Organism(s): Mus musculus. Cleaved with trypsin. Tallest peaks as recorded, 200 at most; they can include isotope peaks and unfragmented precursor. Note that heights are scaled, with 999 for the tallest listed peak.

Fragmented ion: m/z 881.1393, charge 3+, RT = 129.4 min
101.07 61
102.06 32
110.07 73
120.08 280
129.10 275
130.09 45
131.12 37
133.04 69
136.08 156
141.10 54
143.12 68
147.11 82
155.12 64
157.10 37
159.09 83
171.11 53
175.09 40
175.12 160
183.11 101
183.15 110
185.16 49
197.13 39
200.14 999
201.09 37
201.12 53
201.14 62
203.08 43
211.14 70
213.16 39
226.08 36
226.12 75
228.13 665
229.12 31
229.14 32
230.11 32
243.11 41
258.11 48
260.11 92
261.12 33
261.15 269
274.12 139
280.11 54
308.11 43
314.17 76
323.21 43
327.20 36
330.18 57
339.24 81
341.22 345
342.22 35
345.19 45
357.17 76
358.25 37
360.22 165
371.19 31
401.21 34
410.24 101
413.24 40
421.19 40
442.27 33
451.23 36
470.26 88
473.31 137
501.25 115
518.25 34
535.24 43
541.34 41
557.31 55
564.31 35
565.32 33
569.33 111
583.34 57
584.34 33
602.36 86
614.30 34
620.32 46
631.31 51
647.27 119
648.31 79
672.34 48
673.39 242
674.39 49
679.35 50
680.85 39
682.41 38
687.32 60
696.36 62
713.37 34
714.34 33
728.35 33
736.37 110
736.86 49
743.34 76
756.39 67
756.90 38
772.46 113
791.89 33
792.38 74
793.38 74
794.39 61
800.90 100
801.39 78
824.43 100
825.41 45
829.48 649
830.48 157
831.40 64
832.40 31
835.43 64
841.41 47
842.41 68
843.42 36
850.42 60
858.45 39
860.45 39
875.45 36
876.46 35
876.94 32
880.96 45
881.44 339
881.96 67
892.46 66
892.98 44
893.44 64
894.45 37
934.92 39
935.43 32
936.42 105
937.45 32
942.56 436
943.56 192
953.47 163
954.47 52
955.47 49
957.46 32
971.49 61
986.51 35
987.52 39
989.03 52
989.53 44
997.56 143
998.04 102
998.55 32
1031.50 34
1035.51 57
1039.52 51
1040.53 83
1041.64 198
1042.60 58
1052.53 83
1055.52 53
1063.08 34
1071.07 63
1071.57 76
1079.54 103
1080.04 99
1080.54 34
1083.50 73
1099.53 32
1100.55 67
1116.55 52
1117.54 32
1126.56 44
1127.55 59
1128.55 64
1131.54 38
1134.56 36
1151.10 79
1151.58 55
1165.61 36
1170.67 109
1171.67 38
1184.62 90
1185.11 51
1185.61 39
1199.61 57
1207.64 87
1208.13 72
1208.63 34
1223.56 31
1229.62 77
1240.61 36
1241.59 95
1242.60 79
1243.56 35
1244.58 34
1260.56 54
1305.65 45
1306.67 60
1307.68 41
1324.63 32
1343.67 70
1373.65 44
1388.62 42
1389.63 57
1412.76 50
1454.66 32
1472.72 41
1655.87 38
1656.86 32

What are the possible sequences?
NILC(+57.02)FPIKNENQEVIGVAELVNK (very strong, 99%)

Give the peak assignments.
101.07 (Q immonium), 102.06 (E immonium), 120.08 (F immonium), 129.10 (y1-H2O), 130.09 (y1-NH3), 133.04 (C(cam) immonium), 143.12 (internal IG-CO), 147.11 (y1), 157.10 (internal GV), 171.11 (internal IG), 183.15 (internal PI-CO), 185.16 (internal VI-CO), 200.14 (a2), 201.09 (internal AE), 201.12 (internal EV-CO), 201.14 (a2 M+1), 211.14 (internal PI), 213.16 (internal VI), 228.13 (b2), 229.12 (internal EV), 229.14 (b2 M+1), 230.11 (internal QE-CO), 243.11 (internal NQ), 258.11 (internal QE), 261.15 (y2), 274.12 (internal LC(+57.02)), 280.11 (internal C(+57.02)F-CO), 308.11 (internal C(+57.02)F), 314.17 (internal AEL), 323.21 (b3-H2O), 327.20 (internal LVN), 339.24 (internal PIK), 341.22 (b3), 342.22 (b3 M+1), 357.17 (internal QEV), 360.22 (y3), 413.24 (internal VAEL), 421.19 (internal LC(+57.02)F), 470.26 (internal QEVI), 473.31 (y4), 501.25 (b4), 602.36 (y5), 620.32 (a5), 648.31 (b5), 672.34 (b11++), 673.39 (y6), 674.39 (y6 M+1), 728.35 (b6-NH3), 736.37 (b12++), 772.46 (y7), 791.89 (b13-H2O++), 792.38 (b13-NH3++), 800.90 (b13++), 829.48 (y8), 830.48 (y8 M+1), 841.41 (b7-NH3), 850.42 (b14++), 858.45 (b7), 875.45 (prec-NH3+++), 942.56 (y9), 943.56 (y9 M+1), 989.03 (y18-NH3++), 989.53 (y18-NH3++ M+1), 997.56 (y18++), 1041.64 (y10), 1071.07 (y19++), 1071.57 (y19++ M+1), 1151.10 (y20++), 1170.67 (y11), 1171.67 (y11 M+1), 1207.64 (y21++), 1208.13 (y21++ M+1), 1208.63 (y21++ M+2), 1229.62 (b10), 1343.67 (b11), 1412.76 (y13), 1655.87 (y15), 1656.86 (y15 M+1)

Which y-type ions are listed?
y1, y2, y3, y4, y5, y6, y7, y8, y9, y10, y11, y13, y15, y18, y19, y20 and y21.

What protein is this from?
cGMP-dependent 3',5'-cyclic phosphodiesterase (Pde2a, Q922S4), residues 500 to 522; number of other genes with the same peptide: 1.

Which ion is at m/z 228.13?
m/z 228.13: b2, the first 2 residues (NI), charge 1+.

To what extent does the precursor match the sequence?
Against the calculated m/z of 881.1388, the error is +0.6 ppm.